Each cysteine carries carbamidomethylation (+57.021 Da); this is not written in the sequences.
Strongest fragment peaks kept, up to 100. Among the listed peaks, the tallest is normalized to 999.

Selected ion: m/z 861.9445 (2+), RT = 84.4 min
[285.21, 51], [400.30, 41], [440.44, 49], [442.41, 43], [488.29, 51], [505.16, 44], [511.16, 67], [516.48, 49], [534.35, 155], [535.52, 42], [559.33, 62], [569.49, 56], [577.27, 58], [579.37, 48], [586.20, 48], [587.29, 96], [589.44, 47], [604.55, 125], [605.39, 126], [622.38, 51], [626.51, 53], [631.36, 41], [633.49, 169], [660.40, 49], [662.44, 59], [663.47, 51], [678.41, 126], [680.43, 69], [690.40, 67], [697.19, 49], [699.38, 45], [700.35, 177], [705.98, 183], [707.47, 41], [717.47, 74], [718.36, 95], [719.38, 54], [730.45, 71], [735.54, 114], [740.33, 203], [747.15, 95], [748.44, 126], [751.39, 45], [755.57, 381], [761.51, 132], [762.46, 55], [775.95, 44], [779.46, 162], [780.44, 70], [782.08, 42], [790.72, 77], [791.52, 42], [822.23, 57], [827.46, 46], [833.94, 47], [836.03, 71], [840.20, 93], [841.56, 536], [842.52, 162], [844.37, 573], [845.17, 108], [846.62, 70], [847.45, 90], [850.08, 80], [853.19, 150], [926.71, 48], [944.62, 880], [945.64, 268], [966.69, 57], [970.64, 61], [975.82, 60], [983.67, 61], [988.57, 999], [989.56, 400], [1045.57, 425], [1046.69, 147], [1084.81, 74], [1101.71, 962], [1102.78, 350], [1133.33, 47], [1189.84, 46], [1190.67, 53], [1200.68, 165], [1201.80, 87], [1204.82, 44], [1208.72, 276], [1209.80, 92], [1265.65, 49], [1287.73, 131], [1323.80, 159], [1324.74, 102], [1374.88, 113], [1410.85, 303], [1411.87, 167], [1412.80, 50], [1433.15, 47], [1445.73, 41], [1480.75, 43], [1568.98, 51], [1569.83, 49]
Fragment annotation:
534.35  y4
633.49  y5 +V
748.44  y6 +D
847.45  y7 +V
944.62  y8 +P
1045.57  y9 +T
1208.72  y10 +Y
1323.80  y11 +D
662.44  y11 2+
1410.85  y12 +S
705.98  y12 2+
755.57  y13 2+ +V
400.30  b5
678.41  b7 +DY
779.46  b8 +T
1568.98  b15
516.48  y4-H2O
730.45  y6-H2O
1190.67  y10-H2O
660.40  b7-H2O
761.51  b8-H2O
285.21  a4
853.19  precursor-H2O 2+
535.52  y4 M+1
762.46  b8-H2O M+1
780.44  b8 M+1
945.64  y8 M+1
1046.69  y9 M+1
1209.80  y10 M+1
1324.74  y11 M+1
1411.87  y12 M+1
1569.83  b15 M+1
Rank 1: AAAVSDYTPVDVLEHK[Label:13C(6)15N(2)], 99%
Formula: C70[13C]6H119N17[15N]2O26; Monoisotopic mass: 1721.8716 Da; Mass error: +1.7 ppm; Matched intensity: 38%; Cleavages seen: 11 of 15; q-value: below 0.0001; Taxon: Staphylococcus aureus; Neutral mass: 1721.874 Da; Residues whose order the peaks leave open: L13-H15

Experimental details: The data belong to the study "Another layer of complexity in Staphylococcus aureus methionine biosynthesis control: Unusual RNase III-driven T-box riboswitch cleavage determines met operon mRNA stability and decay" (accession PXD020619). Sampled organism(s): Staphylococcus aureus subsp. aureus str. Newman. The protease here was trypsin. The spectra were recorded with CID fragmentation. Low-resolution MS/MS; allow 0.5 m/z on fragment masses.